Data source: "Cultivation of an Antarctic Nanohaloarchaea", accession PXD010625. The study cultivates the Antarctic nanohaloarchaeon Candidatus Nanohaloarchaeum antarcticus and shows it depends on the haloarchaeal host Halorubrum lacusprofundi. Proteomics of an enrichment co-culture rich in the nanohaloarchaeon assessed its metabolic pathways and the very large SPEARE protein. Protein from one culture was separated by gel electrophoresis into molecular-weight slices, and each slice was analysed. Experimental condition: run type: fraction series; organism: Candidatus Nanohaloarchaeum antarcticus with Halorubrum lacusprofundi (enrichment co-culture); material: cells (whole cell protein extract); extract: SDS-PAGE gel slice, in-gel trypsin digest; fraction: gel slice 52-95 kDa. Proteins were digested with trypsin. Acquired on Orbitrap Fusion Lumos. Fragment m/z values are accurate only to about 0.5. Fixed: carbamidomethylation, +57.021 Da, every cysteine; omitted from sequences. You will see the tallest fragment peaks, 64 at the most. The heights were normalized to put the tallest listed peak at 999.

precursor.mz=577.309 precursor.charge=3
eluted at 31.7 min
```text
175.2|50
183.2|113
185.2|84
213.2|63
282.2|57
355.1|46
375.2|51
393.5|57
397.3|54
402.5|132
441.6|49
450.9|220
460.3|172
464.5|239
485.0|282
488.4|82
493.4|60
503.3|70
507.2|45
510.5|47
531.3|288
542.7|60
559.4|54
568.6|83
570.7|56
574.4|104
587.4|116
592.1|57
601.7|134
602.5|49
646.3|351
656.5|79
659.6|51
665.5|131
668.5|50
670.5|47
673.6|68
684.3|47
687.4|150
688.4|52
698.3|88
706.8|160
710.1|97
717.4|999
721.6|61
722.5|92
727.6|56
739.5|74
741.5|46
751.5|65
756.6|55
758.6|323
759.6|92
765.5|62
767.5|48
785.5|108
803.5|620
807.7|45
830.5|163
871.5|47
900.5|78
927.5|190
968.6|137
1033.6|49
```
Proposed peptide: M[+15.9949]KVLVTDPIADAGLDR
Confidence: 99%
Modifications: oxidation on M1 | Molecular formula: C74H128N20O25S | Bond coverage: 10 of 15 | Observed mass: 1728.905 Da
Annotated peaks:
```text
175.2|50 = y1
183.2|113 = ?
185.2|84 = ?
213.2|63 = ?
282.2|57 = ?
355.1|46 = ?
375.2|51 = b3
393.5|57 = ?
397.3|54 = ?
402.5|132 = b7^2
441.6|49 = ?
450.9|220 = b8^2
460.3|172 = y4
464.5|239 = y9^2
485.0|282 = ?
488.4|82 = b4
493.4|60 = ?
503.3|70 = ?
507.2|45 = b9^2
510.5|47 = ?
531.3|288 = y5
542.7|60 = ?
559.4|54 = a5
568.6|83 = ?
570.7|56 = ?
574.4|104 = ?
587.4|116 = b5
592.1|57 = ?
601.7|134 = ?
602.5|49 = ?
646.3|351 = y6
656.5|79 = ?
659.6|51 = ?
665.5|131 = ?
668.5|50 = ?
670.5|47 = b6-H2O
673.6|68 = ?
684.3|47 = ?
687.4|150 = ?
688.4|52 = ?
698.3|88 = ?
706.8|160 = ?
710.1|97 = ?
717.4|999 = y7
721.6|61 = ?
722.5|92 = ?
727.6|56 = ?
739.5|74 = ?
741.5|46 = ?
751.5|65 = ?
756.6|55 = ?
758.6|323 = ?
759.6|92 = ?
765.5|62 = ?
767.5|48 = ?
785.5|108 = b7-H2O
803.5|620 = b7
807.7|45 = ?
830.5|163 = y8
871.5|47 = ?
900.5|78 = b8
927.5|190 = y9
968.6|137 = ?
1033.6|49 = ?
```